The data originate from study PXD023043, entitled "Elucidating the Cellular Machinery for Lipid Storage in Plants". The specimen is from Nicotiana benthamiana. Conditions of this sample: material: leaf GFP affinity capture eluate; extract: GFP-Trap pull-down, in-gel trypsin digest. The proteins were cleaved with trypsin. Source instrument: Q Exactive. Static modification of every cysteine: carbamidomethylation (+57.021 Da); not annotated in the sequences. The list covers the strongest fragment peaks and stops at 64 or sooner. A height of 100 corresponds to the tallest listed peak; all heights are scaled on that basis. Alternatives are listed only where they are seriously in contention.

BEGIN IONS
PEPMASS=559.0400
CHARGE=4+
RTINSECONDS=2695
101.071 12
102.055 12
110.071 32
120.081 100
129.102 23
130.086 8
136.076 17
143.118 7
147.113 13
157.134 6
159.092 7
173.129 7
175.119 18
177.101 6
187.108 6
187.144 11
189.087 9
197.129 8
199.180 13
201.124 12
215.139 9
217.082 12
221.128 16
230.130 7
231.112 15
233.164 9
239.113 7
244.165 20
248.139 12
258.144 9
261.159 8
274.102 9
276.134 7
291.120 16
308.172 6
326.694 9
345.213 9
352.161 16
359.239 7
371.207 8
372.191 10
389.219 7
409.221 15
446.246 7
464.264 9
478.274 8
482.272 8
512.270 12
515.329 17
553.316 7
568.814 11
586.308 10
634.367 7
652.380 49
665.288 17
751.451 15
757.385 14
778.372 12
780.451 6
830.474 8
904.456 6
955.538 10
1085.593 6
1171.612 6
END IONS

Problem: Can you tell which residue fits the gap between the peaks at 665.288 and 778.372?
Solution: The match is leucine or isoleucine (L/I): gap 113.084, residue mass 113.084.

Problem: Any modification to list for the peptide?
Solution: No modification to report.

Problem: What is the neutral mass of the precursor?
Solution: Neutral mass: 2232.131 Da; formula: (m/z − 1.00728) × 4.

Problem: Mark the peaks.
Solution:
imm F	120.081
imm H	110.071
y1	175.119
y5	515.329
b6	665.288
b3	352.161
imm Q	101.071
b7	778.372
y9(2+)	512.270
y10(2+)	568.814
y6(2+)	326.694
y3	359.239
y8-NH3(2+)	446.246
a2	187.108
y7	780.451

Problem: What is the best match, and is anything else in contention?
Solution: DVHPTDIATFLDQQHGVAIR (99%)

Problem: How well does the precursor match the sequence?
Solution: The calculated m/z is 559.0395, so the error is +1.0 ppm.

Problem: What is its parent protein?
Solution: cysteine desulfurase (LOC104232356, A0A1U7X2E5, Nicotiana sylvestris), residues 407 to 426 (other genes whose proteins hold it: 1).

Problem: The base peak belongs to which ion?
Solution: m/z 120.081 is identified as imm F, representing the immonium ion of phenylalanine.

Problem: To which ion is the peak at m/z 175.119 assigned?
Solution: mz=175.119; ion=y1; description=the last residue (R), charge 1+